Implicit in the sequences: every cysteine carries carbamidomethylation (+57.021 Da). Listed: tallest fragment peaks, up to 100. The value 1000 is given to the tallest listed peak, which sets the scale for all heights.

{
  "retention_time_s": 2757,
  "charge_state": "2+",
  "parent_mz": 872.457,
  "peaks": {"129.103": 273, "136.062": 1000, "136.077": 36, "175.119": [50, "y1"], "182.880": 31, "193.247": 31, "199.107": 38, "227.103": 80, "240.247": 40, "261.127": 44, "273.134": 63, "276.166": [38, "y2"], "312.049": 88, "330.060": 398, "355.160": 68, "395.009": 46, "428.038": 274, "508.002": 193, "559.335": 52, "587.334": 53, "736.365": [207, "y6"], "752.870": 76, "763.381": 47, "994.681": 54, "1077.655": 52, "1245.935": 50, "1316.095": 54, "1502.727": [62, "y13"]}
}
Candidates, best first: {"KIPEQNNALSMELTR": "highly likely"}
Elemental formula: C73H126N22O25S | Calculated monoisotopic mass: 1742.8985 Da | Order not fixed by the main ion series: K1-I2, P3-L9, S10-L13

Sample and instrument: The protease used was trypsin.